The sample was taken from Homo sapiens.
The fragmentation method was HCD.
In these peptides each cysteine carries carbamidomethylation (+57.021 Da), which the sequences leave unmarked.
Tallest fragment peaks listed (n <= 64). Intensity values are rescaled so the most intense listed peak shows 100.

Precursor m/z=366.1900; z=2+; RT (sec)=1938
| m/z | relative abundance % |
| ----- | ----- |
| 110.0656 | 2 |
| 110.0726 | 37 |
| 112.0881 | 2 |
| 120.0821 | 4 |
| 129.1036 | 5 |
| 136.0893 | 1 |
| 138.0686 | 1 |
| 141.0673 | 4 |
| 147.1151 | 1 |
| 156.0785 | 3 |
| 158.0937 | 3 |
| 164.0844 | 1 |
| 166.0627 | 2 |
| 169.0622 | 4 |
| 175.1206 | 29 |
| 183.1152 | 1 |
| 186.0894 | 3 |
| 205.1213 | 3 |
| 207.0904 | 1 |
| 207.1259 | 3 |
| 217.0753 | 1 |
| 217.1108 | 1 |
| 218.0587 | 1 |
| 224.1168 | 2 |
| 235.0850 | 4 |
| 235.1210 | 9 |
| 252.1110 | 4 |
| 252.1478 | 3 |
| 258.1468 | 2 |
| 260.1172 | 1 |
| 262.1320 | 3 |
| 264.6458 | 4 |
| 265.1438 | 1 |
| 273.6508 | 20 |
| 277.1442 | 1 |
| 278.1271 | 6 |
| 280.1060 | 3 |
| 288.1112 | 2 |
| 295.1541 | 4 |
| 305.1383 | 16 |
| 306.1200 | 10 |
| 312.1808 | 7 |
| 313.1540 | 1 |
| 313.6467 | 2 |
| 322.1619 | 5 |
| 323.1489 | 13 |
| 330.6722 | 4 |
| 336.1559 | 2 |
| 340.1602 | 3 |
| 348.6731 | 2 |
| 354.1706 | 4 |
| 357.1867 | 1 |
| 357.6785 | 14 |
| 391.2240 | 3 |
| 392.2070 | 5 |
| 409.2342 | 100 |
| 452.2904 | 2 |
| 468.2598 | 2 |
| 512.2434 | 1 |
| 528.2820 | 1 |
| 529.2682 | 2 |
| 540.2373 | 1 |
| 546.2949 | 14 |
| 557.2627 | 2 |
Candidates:
1) ANHPHR (prob. 98%)
Modified residues: none
Molecular formula: C30H46N14O8
Precursor mass error: +4.3 ppm
Bond coverage: 5 of 5
Protein match: BAG family molecular chaperone regulator 5 (BAG5, Q9UL15)
Precursor neutral mass: 730.365 Da
Explained peaks:
- 409.23: y3
- 110.07: immonium H
- 175.12: y1
- 273.65: y4^2+
- 305.14: b3-18
- 546.29: y4
- 357.68: precursor-17^2+
- 323.15: b3
- 306.12: b3-17
- 235.12: int(HP)
- 312.18: y2
- 322.16: y5-17^2+
- 392.21: y3-17
- 330.67: y5^2+
- 295.15: a3
- 169.06: b2-17
- 252.11: int(NH)
- 186.09: b2
- 158.09: a2
- 391.22: y3-18
- 207.13: int(HP-28)
- 557.26: b5
- 529.27: y4-17
- 112.09: immonium R-17
- 224.12: int(NH-28)
- 540.24: b5-17
- 528.28: y4-18
- 357.19: precursor-18^2+